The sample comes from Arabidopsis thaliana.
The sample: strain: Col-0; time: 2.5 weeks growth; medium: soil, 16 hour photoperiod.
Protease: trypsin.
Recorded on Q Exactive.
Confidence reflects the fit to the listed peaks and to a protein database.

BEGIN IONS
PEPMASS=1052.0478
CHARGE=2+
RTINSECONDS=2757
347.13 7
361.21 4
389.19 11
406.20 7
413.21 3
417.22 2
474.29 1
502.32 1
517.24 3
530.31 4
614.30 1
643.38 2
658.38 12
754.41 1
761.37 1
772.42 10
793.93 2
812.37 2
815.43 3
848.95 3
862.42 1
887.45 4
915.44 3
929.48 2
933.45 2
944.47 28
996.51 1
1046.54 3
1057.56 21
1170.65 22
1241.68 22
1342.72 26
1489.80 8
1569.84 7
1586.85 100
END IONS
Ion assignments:
361.21 → y3 +DVK
474.29 → y4 +I
658.38 → y6 +PS
772.42 → y7 +N
887.45 → y8 +D
944.47 → y9 +G
1057.56 → y10 +L
1170.65 → y11 +L
1241.68 → y12 +A
1342.72 → y13 +T
1489.80 → y14 +F
1586.85 → y15 +P
793.93 → y15(2+)
517.24 → b4
614.30 → b5 +P
761.37 → b6 +F
862.42 → b7 +T
933.45 → b8 +A
1046.54 → b9 +L
754.41 → y7-H2O
1569.84 → y15-NH3
848.95 → y16-H2O(2+)
915.44 → b8-H2O
417.22 → int. PFTA
643.38 → int. PFTALL
Peptide candidates:
#1 GLW[Dioxidation]QPFTALLGDNPSIDVK 85%
#2 something unlisted 15%
Chemical formula: C96H147N23O30; Calculated mass: 2102.0684 Da; Explained intensity: 88%; Cleavages seen: 12 of 18; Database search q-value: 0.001; Precursor neutral mass: 2102.081 Da; Stretches of unproven order: G1-Q4, P14-S15, D17-K19